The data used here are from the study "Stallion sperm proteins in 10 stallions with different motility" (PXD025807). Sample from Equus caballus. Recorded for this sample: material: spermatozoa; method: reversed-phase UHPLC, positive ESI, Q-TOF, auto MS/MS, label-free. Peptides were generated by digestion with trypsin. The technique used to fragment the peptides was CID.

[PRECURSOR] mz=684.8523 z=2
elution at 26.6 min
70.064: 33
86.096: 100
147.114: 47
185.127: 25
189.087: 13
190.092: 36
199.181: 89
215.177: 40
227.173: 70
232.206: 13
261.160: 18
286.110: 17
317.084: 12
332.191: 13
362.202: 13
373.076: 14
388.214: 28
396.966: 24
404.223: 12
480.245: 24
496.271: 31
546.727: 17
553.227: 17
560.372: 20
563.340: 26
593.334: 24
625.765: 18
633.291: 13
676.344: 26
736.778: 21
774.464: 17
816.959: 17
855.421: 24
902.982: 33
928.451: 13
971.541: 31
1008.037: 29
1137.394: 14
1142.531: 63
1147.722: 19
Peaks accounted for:
147.114: y(1)
480.245: y(4)
593.334: y(5)
855.421: y(7)
1142.531: y(10)
227.173: b(2)
496.271: b(5)-H2O
199.181: a(2)
676.344: parent-NH3 2+
86.096: imm(L/I)
Match: LLDTAFDLDAFK
How sure: highly likely, 90%
Elemental formula: C64H97N13O20; Explained intensity: 45%; Order taken from the database: D3-A5, F6-D7, D9-F11